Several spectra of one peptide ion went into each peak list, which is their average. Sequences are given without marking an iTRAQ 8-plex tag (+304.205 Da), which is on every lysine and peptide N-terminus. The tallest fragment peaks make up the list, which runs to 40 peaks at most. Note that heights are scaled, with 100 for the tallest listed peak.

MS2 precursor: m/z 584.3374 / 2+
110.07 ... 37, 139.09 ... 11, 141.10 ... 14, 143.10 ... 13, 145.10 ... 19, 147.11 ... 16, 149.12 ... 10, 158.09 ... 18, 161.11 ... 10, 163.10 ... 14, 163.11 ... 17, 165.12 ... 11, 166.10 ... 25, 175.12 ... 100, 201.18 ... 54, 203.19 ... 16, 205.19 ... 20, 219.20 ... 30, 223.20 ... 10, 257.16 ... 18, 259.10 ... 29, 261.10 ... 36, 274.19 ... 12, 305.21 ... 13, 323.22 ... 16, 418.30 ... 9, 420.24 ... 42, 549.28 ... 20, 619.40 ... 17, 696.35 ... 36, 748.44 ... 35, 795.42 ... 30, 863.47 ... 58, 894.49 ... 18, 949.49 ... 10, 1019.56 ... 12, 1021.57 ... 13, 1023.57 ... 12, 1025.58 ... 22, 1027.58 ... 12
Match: DEFVVVR (99%)
Monoisotopic mass: 1166.6602 Da
From protein: Respiratory nitrate reductase 1 alpha chain (narG, P09152)
Protein positions: 1220-1226
Taxon: Escherichia coli
Residues whose order the peaks leave open: none
Peak labels:
  158.09 y1-NH3
  175.12 y1
  257.16 y2-NH3
  274.19 y2
  305.21 tag ion
  420.24 b1
  549.28 b2
  619.40 y5
  696.35 b3
  748.44 y6
  795.42 b4
  894.49 b5

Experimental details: The analysed material came from Escherichia coli. Method used for fragmentation: HCD.